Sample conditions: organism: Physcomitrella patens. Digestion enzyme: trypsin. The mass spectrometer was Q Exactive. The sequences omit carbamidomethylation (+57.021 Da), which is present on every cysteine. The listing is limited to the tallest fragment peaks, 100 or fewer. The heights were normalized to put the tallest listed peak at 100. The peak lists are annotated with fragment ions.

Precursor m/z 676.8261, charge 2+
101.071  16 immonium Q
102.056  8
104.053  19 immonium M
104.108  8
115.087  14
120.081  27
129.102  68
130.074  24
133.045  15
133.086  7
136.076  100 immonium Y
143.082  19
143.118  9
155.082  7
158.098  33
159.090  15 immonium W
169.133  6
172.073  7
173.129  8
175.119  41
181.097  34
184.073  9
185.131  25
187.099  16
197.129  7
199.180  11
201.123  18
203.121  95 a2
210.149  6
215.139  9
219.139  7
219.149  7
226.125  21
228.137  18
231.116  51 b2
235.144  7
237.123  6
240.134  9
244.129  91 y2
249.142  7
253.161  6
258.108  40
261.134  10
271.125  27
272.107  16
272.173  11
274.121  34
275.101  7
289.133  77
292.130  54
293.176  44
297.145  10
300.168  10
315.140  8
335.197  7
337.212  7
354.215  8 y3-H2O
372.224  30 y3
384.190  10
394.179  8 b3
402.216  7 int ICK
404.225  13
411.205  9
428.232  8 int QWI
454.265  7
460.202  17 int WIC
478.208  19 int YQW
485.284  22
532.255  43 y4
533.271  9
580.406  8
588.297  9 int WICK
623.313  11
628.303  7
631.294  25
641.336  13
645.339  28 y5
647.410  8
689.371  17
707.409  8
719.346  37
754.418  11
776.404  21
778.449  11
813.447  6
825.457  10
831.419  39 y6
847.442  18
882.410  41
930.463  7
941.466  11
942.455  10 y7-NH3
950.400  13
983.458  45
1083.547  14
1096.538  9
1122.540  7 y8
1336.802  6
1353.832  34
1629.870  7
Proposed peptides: {"MVYQWICKPQ": 0.99}
PTMs: only the fixed ones; Calculated mass: 1351.6417 Da; Precursor mass error: -3.0 ppm; Intensity explained: 31%; Termini: one end was not made by the enzyme